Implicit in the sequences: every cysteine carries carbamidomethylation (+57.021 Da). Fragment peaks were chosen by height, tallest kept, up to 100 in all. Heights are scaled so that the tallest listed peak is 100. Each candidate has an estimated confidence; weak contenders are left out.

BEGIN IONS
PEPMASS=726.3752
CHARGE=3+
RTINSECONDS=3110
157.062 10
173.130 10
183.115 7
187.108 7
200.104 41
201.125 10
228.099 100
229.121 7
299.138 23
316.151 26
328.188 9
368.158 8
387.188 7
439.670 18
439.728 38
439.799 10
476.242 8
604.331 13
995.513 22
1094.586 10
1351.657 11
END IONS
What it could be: {"[Formyl]-AGAASLDVIQEVEYVKEEAK": 0.40}
Precursor neutral mass: 2176.104 Da
Identified fragments: 476.242 y4; 604.331 y5 +K; 995.513 y8 +EYV; 1094.586 y9 +V; 157.062 b2 +[Formyl]-AG; 228.099 b3 +A; 299.138 b4 +A; 201.125 y2-NH3; 368.158 b5-H2O; 200.104 a3; 229.121 int. LD; 316.151 int. SLD; 328.188 int. LDV; 387.188 int. KEE

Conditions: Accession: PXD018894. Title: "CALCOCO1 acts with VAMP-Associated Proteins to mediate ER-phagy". Material from Homo sapiens was analysed. Conditions of this sample: strain: Flp-In T-REx HEK293; material: cell lysate; genotype: stable expression of EGFP-CALCOCO1; treatment: bait: EGFP-CALCOCO1; extract: GFP immunoprecipitate. Digested with trypsin. These are HCD spectra acquired on Q Exactive.